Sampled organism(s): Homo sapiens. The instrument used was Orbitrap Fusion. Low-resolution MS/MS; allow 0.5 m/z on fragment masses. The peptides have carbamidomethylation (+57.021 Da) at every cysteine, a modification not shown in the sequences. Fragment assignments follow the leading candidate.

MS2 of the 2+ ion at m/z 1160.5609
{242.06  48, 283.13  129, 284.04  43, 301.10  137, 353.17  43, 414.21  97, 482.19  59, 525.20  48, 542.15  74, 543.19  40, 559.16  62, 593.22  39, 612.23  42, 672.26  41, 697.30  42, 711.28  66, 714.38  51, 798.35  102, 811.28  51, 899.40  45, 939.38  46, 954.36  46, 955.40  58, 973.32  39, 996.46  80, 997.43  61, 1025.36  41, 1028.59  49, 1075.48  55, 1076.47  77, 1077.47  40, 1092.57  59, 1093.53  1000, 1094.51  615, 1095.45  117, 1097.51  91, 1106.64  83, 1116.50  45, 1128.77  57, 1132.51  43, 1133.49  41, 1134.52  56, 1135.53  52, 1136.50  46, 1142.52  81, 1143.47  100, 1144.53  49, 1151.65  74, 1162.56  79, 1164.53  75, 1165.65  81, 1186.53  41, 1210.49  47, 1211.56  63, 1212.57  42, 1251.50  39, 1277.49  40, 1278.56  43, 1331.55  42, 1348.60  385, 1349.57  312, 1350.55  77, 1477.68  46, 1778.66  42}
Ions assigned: {"283.13": "y2", "482.19": "y4", "711.28": "y6", "798.35": "y7", "899.40": "y8", "996.46": "y9", "1093.53": "y10", "1164.53": "y11", "1251.50": "y12", "1348.60": "y13", "1477.68": "y14", "1778.66": "y17", "301.10": "b3", "414.21": "b4", "542.15": "b5", "714.38": "b7", "593.22": "y5-NH3", "1075.48": "y10-H2O", "1076.47": "y10-NH3", "1331.55": "y13-NH3", "525.20": "b5-NH3", "697.30": "b7-NH3", "954.36": "b9-H2O", "955.40": "b9-NH3", "1210.49": "b12-NH3", "1151.65": "p-H2O²⁺", "997.43": "y9 isotope", "1077.47": "y10-NH3 isotope", "1094.51": "y10 isotope", "1349.57": "y13 isotope"}
Assignment: ATQLQGDEEPSAPPTSTQAQQK[Label:13C(6)15N(2)]
Estimated confidence: high, 99%
Alternative assignments: none close
Elemental formula: C89[13C]6H154N26[15N]2O39
Calculated monoisotopic mass: 2319.1070 Da
Error: +0.1 ppm
Cleavages seen: 15 of 21
Source protein: Pre-mRNA-splicing factor ATP-dependent RNA helicase DHX16 (DHX16, O60231)
Location: 368-389
Protein's organism: Homo sapiens
Measured neutral mass: 2319.107 Da
Residues whose order the peaks leave open: A1-Q3, G6-D7, T17-Q18, A19-Q20, Q21-K22